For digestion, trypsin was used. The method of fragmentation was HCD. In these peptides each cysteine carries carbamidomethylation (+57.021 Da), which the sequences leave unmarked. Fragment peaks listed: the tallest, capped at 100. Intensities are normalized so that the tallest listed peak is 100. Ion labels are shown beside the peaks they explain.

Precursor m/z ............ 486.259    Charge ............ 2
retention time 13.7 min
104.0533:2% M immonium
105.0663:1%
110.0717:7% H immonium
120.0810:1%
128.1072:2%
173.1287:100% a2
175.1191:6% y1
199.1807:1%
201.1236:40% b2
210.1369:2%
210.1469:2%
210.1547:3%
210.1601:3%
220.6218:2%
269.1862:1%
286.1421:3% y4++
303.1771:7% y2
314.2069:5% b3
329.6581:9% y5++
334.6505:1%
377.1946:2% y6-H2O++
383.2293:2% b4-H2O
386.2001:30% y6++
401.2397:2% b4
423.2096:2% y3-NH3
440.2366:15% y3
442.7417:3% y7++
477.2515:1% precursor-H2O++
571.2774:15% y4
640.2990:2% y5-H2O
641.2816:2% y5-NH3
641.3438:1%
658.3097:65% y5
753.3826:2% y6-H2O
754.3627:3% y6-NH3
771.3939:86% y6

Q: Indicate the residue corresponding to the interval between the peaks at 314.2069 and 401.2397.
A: The gap comes to 87.0328. The residue that fits is serine (S), residue mass 87.0320.

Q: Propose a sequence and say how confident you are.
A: SILSMHQR
ID confidence: almost certain, 99%
Could also be: -